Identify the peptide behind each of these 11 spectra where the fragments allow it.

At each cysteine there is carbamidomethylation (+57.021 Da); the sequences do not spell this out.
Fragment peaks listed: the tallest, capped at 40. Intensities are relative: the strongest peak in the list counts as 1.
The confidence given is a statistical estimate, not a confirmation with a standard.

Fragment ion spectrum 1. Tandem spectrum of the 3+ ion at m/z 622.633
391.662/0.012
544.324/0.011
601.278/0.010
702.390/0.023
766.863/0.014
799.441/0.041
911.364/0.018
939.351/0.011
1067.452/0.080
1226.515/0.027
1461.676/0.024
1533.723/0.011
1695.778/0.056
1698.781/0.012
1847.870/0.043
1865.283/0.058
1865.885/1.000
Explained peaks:
y4+ 544.324
y6+ +SA 702.390
y7+ +P 799.441
y12+ 1461.676
y13++ +A 766.863
y14+ +Y 1695.778
b8+ 939.351
b9+ +K 1067.452
a8+ 911.364
prec+ 1865.885
Call: GIYAYGFEKPSAIQQR with a calcium ion in place of two protons (+37.947 Da) (unlocalised)
Probability: 0.40

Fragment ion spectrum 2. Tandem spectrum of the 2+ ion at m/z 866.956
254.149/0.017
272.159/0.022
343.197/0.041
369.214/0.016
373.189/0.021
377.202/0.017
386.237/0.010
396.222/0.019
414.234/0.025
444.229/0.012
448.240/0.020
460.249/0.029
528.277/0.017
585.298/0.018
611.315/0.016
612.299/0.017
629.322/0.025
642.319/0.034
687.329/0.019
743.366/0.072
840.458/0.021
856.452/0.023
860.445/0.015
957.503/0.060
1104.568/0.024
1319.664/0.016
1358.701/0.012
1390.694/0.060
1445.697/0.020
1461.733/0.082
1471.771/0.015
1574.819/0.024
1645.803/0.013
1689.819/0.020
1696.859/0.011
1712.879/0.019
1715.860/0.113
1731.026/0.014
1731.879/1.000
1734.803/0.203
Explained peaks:
y3+ +ETK 377.202
y4+ +A 448.240
y5+ +H 585.298
y6+ +G 642.319
y7+ +T 743.366
y8+ +I 856.452
y9+ +T 957.503
y10+ +F 1104.568
y12+ +NT 1319.664
y13+ +A 1390.694
y14+ +A 1461.733
y15+ +L 1574.819
b3+ +ASL 272.159
b4+ +A 343.197
b5+ +A 414.234
b6+ +N 528.277
b7+ +T 629.322
b3-H2O+ 254.149
b5-H2O+ 396.222
b7-H2O+ 611.315
b7-NH3+ 612.299
a5+ 386.237
Call: ASLAANTFTITGHAETK
Probability: 0.90
Elemental formula: C75H121N21O26
Bonds covered: 13 of 16
Species: Homo sapiens
Stretches of unproven order: A1-S2, E15-K17

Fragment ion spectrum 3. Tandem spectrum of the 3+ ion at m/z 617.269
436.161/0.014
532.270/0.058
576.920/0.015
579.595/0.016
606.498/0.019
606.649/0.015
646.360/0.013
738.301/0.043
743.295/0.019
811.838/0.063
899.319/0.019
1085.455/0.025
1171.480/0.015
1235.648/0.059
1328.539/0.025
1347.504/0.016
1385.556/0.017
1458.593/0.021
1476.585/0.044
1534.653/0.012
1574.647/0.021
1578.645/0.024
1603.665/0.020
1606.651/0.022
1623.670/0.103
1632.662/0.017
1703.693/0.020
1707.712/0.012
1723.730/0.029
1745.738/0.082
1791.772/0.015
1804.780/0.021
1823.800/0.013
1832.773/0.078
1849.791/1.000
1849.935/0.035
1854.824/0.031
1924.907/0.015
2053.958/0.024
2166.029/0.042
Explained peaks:
y12++ 738.301
y13++ +F 811.838
b7+ 899.319
b13+ 1574.647
b14+ +E 1703.693
y11-H2O+ 1328.539
prec+ 1849.791
Call: NLFEDQNTLTSICEK and a calcium ion in place of two protons (+37.947 Da), position not fixed by the fragments
Probability: 0.40

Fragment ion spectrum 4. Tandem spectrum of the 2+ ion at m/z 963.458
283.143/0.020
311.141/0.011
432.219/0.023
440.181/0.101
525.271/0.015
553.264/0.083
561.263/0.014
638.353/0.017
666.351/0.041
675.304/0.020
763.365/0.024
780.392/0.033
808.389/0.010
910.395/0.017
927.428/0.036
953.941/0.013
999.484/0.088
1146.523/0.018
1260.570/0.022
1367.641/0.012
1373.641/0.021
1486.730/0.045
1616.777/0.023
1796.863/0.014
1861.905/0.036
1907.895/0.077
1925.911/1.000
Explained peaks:
y3+ +EQR 432.219
y4+ +E 561.263
y5+ +N 675.304
y8+ +PNL 999.484
y9+ +M(ox) 1146.523
y10+ +N 1260.570
y11+ +L 1373.641
y12+ +I 1486.730
y13++ +E 808.389
b2+ +FY 311.141
b3+ +E 440.181
b4+ +I 553.264
b5+ +L 666.351
b6+ +N 780.392
b7+ +M(ox) 927.428
b6-NH3+ 763.365
b7-NH3+ 910.395
a2+ 283.143
a4+ 525.271
a5+ 638.353
prec+ 1925.911
Call: FYEILNM(ox)PNLNEEQR
Probability: 0.99
Elemental formula: C84H128N22O28S
Bonds covered: 9 of 14
Species: Staphylococcus aureus
Stretches of unproven order: F1-Y2, P8-L10, E13-R15

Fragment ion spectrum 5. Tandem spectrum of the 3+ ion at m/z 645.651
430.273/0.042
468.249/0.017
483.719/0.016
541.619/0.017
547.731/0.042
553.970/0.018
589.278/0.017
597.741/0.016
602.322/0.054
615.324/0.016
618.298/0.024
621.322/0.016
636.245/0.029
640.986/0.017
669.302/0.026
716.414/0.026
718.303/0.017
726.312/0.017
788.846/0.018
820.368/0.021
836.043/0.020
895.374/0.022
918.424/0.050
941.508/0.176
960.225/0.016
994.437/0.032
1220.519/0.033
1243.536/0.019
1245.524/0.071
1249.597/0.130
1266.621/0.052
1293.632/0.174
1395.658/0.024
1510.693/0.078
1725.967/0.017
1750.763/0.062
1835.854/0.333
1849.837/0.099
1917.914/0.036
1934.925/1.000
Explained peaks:
y4+ 430.273
y6+ +GD 602.322
y9+ +PEI 941.508
y12+ +MGH 1266.621
y13+ +E 1395.658
y14+ +D 1510.693
y15++ +E 820.368
y17+ +LT(-h2o) 1835.854
y17++ 918.424
b6+ 669.302
b9+ +MGH 994.437
b11+ +PE 1220.519
b15++ 788.846
y12-NH3+ 1249.597
prec+ 1934.925
Call: VLT(-h2o)EDEMGHPEIGDAIAR
Probability: 0.85
Elemental formula: C82H131N23O29S
Bonds covered: 10 of 17
Species: Homo sapiens
Stretches of unproven order: L2-T3, M7-H9, P10-E11, G13-D14, I16-R18

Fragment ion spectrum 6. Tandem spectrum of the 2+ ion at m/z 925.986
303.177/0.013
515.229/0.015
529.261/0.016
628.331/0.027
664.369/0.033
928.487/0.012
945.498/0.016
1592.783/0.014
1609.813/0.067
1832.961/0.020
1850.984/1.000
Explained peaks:
y2+ +QR 303.177
b5+ 515.229
Call: PNMTAVLLHNTQLDQR
Probability: 0.60

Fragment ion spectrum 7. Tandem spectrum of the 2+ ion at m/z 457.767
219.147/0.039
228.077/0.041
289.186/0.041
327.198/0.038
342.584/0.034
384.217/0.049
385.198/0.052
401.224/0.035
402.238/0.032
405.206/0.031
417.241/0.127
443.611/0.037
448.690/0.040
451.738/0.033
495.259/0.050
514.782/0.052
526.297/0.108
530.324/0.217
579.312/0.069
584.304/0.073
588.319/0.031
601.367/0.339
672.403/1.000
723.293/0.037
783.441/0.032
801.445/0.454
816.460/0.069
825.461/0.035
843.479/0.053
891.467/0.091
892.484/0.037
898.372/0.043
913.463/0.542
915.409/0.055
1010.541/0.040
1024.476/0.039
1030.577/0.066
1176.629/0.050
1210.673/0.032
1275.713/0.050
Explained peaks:
y3+ +AAK 289.186
y4+ +Q 417.241
y5+ +L 530.324
y6+ +A 601.367
y7+ +A 672.403
y8+ +E 801.445
y8++ 401.224
y8-H2O+ 783.441
Call: LEAALQAAK
Probability: 0.99
Elemental formula: C40H71N11O13
Bonds covered: 6 of 8
Species: Homo sapiens
Stretches of unproven order: A7-K9

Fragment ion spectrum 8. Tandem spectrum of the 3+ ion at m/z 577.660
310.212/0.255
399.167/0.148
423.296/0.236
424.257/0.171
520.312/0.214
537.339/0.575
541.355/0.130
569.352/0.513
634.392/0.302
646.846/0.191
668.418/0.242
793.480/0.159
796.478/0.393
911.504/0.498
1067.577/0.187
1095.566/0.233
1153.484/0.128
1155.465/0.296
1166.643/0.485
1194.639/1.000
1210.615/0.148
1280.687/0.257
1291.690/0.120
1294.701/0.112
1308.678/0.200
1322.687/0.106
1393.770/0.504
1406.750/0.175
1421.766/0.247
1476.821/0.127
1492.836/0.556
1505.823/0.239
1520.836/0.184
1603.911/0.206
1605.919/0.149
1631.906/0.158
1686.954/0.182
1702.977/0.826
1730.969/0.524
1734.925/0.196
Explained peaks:
y10+ 1291.690
Call: NKPVKELRDDQFLK selected as M+1
Probability: 0.55

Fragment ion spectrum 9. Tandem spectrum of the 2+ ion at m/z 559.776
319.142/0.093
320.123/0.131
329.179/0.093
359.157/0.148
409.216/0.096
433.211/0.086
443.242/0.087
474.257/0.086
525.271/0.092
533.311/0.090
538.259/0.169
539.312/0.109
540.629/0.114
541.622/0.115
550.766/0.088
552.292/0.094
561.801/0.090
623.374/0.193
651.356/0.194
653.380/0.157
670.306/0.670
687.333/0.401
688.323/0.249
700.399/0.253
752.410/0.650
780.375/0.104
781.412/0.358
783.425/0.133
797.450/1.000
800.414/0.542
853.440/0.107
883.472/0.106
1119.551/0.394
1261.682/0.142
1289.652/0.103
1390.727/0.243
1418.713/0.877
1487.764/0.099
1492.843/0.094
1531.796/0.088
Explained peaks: no ion series assigned
Call: unassigned

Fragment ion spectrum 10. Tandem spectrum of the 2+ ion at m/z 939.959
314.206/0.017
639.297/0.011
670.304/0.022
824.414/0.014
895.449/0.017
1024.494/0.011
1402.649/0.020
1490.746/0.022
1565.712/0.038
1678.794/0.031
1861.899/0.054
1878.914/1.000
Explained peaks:
y5+ 639.297
y7+ +GK 824.414
y8+ +A 895.449
y9+ +E 1024.494
y12+ +TNY 1402.649
y13+ +Y 1565.712
y14+ +I 1678.794
b3+ +SLI 314.206
prec+ 1878.914
Call: SLIYTNYEAGKDDYVK
Probability: 0.90
Elemental formula: C85H127N19O29
Bonds covered: 7 of 15
Species: Homo sapiens
Stretches of unproven order: S1-L2, T5-Y7, G10-K11, D12-K16

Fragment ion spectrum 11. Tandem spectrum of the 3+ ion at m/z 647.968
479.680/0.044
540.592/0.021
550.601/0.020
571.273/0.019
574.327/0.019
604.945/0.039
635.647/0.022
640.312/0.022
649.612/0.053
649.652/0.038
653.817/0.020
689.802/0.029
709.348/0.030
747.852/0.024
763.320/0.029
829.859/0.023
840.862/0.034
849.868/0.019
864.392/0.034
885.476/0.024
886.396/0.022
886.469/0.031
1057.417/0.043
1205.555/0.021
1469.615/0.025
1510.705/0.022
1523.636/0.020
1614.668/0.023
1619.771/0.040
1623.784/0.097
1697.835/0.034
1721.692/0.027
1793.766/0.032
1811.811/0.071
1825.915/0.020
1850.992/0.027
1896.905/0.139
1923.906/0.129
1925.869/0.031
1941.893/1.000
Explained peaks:
y6+ 574.327
y9+ +PVD 885.476
y16++ 829.859
y17++ +L 886.396
b10+ 1057.417
b14+ 1469.615
prec+ 1941.893
Call: GLLSDSMTDVPVDTGVAAR with a calcium ion in place of two protons (+37.947 Da) (unlocalised)
Probability: 0.40

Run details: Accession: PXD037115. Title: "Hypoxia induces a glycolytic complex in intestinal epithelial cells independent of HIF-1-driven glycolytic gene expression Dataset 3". Derived from Homo sapiens. The study asks how hypoxia promotes glycolysis beyond HIF-1-driven transcription of glycolytic enzymes. Rate-limiting glycolytic enzymes were immunoprecipitated from Caco-2 intestinal epithelial cells kept in normoxia or hypoxia (1% O2), and their interactomes were analysed by mass spectrometry. The proteins had been digested by trypsin. The measurements were made on Q Exactive. Multiply charged fragments may be listed at their singly charged m/z, since the data were charge-deconvoluted.